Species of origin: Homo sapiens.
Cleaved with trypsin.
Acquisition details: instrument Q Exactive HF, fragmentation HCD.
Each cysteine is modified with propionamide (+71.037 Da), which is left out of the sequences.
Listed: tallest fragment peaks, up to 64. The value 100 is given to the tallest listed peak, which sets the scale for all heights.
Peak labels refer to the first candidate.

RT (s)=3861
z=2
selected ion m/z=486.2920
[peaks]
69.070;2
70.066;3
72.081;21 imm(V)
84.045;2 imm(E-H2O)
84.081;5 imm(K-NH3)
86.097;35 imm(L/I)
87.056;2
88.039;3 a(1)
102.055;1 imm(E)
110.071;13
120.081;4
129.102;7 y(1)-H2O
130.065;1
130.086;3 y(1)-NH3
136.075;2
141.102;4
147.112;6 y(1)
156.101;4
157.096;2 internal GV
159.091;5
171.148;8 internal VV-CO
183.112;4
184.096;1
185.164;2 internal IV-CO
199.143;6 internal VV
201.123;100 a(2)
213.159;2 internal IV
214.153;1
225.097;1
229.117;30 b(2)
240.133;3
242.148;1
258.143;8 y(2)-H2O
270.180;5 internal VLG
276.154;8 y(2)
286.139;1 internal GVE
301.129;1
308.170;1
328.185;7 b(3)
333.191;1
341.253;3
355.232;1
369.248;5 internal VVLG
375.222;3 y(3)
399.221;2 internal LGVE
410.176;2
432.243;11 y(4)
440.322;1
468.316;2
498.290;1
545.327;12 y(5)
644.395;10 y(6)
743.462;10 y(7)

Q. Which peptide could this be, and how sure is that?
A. DIVVLGVEK
How sure: confident, 99%